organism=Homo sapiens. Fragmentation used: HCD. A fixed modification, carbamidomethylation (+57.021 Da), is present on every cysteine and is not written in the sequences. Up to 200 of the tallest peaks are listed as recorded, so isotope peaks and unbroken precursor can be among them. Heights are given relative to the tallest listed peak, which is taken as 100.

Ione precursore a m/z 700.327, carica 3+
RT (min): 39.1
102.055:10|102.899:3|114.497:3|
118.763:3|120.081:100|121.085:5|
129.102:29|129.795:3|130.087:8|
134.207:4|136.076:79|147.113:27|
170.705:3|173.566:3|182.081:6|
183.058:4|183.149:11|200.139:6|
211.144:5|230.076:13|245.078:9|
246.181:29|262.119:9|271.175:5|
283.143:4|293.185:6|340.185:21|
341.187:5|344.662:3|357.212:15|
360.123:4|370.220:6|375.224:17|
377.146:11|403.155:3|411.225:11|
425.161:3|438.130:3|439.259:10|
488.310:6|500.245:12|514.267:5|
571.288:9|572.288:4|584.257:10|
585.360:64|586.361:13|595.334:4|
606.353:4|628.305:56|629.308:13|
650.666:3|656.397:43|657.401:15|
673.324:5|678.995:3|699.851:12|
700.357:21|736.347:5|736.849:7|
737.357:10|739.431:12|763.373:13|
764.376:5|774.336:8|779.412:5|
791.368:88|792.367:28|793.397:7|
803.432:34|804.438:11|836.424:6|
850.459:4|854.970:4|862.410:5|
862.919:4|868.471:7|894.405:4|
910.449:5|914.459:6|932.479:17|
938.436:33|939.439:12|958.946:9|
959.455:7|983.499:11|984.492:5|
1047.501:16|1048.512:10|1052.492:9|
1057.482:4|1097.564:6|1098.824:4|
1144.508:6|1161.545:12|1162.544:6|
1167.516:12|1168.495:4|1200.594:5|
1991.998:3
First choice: KAANDAGYFNDEM[+15.9949]APIEVK (99%)
Modifications: oxidation on M13
Calculated mass: 2097.9677 Da
Protein: 3-ketoacyl-CoA thiolase, mitochondrial (ACAA2, P42765)
Location: 191-209
Taxon: Homo sapiens
Order taken from the database: K1-A2, N4-D5
Annotated peaks:
102.055: immonium E
120.081: immonium F
121.085: immonium F iso1
129.102: y1-H2O
130.087: y1-NH3
136.076: immonium Y
147.113: y1
183.149: int(PI-CO)
200.139: b2
211.144: int(PI)
230.076: int(ND)
245.078: int(DE)
246.181: y2
262.119: int(FN)
271.175: b3
293.185: y5 2+
340.185: int(PIE)
341.187: int(PIE) iso1
357.212: y3-H2O
375.224: y3
377.146: int(FND)
411.225: int(APIE)
488.310: y4
500.245: b5
571.288: b6
572.288: b6 iso1
584.257: b11 2+
585.360: y5
586.361: y5 iso1
628.305: b7
629.308: b7 iso1
656.397: y6
657.401: y6 iso1
678.995: prec-CH4SO 3+
736.347: y12 2+
736.849: y12 2+ iso1
737.357: y12 2+ iso2
739.431: y7-CH4SO
763.373: a8
764.376: a8 iso1
774.336: b8-NH3
791.368: b8
792.367: b8 iso1
803.432: y7
804.438: y7 iso1
914.459: y8-H2O
932.479: y8
938.436: b9
939.439: b9 iso1
983.499: y9-CH4SO
1047.501: y9
1048.512: y9 iso1
1052.492: b10
1144.508: y10-NH3
1161.545: y10
1162.544: y10 iso1
1167.516: b11